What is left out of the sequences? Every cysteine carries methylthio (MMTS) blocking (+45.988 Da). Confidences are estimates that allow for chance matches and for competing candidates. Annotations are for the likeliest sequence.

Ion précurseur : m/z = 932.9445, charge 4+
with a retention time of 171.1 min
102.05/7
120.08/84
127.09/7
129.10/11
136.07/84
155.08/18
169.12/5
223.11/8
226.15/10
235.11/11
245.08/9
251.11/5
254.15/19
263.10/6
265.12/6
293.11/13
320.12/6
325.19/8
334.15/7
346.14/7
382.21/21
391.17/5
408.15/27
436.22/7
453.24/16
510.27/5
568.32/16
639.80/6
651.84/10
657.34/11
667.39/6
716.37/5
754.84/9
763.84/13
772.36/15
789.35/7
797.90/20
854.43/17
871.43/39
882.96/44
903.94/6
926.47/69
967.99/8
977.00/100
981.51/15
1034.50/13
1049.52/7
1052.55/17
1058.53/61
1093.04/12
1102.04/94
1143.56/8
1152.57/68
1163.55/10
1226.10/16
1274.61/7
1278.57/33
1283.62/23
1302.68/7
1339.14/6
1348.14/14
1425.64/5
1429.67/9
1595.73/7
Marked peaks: 568.32 -> y6; 667.39 -> y7 +V; 981.51 -> y10 +GEQ; 1052.55 -> y11 +A; 1302.68 -> y13 +HL; 716.37 -> y14++ +E; 797.90 -> y15++ +Y; 882.96 -> y17++ +GI; 926.47 -> y18++ +S; 977.00 -> y19++ +T; 1058.53 -> y20++ +Y; 1102.04 -> y21++ +S; 1152.57 -> y22++ +T; 1226.10 -> y23++ +F; 1283.62 -> y24++ +D; 1348.14 -> y25++ +E; 1429.67 -> y26++ +Y; 155.08 -> b2 +GP; 254.15 -> b3 +V; 382.21 -> b4 +Q; 453.24 -> b5 +A; 657.34 -> b7 +GF; 772.36 -> b8 +D; 871.43 -> b9 +V; 1034.50 -> b10 +Y; 1163.55 -> b11 +E; 1278.57 -> b12 +D; 1425.64 -> b13 +F; 967.99 -> y19-H2O++; 1049.52 -> y20-H2O++; 1093.04 -> y21-H2O++; 1143.56 -> y22-H2O++; 1274.61 -> y24-H2O++; 1339.14 -> y25-H2O++; 436.22 -> b5-NH3; 127.09 -> a2; 263.10 -> int FD; 265.12 -> int YT; 293.11 -> int YE; 320.12 -> int GFD; 325.19 -> int PVQ; 102.05 -> imm E; 120.08 -> imm F; 136.07 -> imm Y
Candidate sequences:
- GPVQAGFDVYEDFTSYTSGIYEHLAGEQVGGHAVK - strong
Modifications: none | Elemental formula: C168H242N42O55 | Monoisotopic mass: 3727.7431 Da | Precursor mass error: +1.6 ppm | Matched intensity: 85% | Backbone bonds with an ion: 23 of 34 | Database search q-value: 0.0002 | From protein: Pept_C1 domain-containing protein (HPBE_LOCUS12102, A0A183FV18) | Position in protein: 74-108 | Protein's organism: Heligmosomoides polygyrus | Order not fixed by the main ion series: G1-P2, G6-F7, G19-I20, H23-L24, G26-Q28, G30-K35

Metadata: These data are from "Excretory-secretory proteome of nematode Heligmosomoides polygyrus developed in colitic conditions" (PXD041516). Species: Heligmosomoides polygyrus bakeri. The sample: material: excretory-secretory products; time: L4 stage (6 days post infection). The protein sample was treated with trypsin for digestion. The mass spectrometer used for acquisition was LTQ Orbitrap Elite.